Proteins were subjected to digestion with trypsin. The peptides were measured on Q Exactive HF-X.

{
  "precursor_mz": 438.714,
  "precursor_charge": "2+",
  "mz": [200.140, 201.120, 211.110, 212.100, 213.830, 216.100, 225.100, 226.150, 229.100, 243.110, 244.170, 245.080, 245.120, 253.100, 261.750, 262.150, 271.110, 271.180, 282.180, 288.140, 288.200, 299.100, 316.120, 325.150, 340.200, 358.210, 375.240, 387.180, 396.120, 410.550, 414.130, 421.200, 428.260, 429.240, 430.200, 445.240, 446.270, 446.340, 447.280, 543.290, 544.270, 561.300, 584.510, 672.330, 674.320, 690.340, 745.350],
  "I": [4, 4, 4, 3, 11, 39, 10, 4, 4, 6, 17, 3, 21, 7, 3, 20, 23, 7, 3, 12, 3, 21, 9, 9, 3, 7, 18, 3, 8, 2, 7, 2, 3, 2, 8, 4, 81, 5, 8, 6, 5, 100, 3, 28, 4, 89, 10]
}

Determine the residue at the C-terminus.
Arginine, i.e. R.

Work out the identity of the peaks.
262.150 y2 | 375.240 y3 | 446.270 y4 | 561.300 y5 | 690.340 y6 | 245.120 y2-NH3 | 358.210 y3-NH3 | 428.260 y4-H2O | 429.240 y4-NH3 | 543.290 y5-H2O | 544.270 y5-NH3 | 672.330 y6-H2O | 430.200 p-NH3++

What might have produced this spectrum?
{"WEDALSR": "secure, 99%"}